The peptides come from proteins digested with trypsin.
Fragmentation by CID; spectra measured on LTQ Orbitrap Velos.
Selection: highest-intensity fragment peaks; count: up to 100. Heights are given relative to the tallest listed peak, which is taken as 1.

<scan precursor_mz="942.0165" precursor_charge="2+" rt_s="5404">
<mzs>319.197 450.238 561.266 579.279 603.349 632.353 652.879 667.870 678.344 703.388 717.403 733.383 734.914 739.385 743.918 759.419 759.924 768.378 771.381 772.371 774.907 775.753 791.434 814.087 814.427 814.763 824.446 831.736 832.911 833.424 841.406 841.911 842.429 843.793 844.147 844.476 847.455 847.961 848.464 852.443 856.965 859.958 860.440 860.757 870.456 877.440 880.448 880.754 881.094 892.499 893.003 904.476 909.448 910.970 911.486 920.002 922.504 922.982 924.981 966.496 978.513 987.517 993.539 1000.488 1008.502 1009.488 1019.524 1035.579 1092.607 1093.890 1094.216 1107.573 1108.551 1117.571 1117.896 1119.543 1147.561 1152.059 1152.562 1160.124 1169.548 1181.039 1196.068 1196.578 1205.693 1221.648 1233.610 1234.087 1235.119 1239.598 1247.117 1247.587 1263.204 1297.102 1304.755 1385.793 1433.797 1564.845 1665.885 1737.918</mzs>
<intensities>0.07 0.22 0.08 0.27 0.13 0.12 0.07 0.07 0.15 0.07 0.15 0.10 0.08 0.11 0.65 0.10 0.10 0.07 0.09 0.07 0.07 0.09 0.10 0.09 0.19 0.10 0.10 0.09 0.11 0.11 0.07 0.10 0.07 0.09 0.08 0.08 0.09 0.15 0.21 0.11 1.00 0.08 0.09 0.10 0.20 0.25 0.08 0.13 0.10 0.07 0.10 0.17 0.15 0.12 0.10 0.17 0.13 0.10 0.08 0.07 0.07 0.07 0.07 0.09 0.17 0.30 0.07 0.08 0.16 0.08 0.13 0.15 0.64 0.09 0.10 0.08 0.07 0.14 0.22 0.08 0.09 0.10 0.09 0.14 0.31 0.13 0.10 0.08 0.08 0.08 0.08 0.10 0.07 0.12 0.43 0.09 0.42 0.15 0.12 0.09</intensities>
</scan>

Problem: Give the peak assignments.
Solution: y3 (319.197), y4 (450.238), y5-H2O (561.266), y5 (579.279), b11^2+ (603.349), b12^2+ (652.879), y6 (678.344), b13^2+ (717.403), y13-H2O^2+ (734.914), y13^2+ (743.918), y7 (791.434), b15-H2O^2+ (824.446), y15-H2O^2+ (847.961), y15-H2O^2+ isotope (848.464), y15^2+ (856.965), b16-H2O^2+ (859.958), b9 (993.539), b10 (1092.607), b11 (1205.693), b12 (1304.755), y12 (1385.793), b13 (1433.797), b14 (1564.845), b15 (1665.885)

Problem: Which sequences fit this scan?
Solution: {"VAPETPLREVIVEMTAK": "99%"}

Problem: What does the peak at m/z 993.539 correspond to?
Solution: The m/z 993.539 peak is b9, meaning the first 9 residues (VAPETPLRE), charge 1+.

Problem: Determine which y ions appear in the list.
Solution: y3, y4, y5, y6, y7, y12, y13 and y15.